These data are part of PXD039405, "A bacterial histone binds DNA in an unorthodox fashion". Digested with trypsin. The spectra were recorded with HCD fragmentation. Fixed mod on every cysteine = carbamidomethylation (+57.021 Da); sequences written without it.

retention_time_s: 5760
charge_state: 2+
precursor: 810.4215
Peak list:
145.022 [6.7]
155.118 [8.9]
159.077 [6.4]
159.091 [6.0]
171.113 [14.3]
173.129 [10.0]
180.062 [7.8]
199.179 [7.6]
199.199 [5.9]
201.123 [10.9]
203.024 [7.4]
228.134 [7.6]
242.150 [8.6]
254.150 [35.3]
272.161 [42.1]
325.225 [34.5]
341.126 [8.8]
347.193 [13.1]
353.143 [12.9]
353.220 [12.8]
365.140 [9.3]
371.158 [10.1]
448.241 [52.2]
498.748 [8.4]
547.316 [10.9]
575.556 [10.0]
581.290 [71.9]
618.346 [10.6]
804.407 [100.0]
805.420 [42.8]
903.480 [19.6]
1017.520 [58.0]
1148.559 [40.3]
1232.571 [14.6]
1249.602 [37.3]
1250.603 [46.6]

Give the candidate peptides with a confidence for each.
IGTVTMNVGEAVTAEK
Estimated confidence: 0.99

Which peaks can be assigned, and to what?
159.077: internal GT | 171.113: b2 | 173.129: internal TV-CO | 201.123: internal TV | 254.150: b3-H2O | 272.161: b3 | 347.193: y3 | 353.220: b4-H2O | 448.241: y4 | 547.316: y5 | 618.346: y6 | 804.407: y8 | 903.480: y9 | 1017.520: y10 | 1148.559: y11 | 1232.571: y12-NH3 | 1249.602: y12 | 1250.603: y12 M+1

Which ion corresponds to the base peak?
Peak at m/z 804.407, assigned y8: the last 8 residues (GEAVTAEK), charge 1+.

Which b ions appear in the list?
b2 and b3.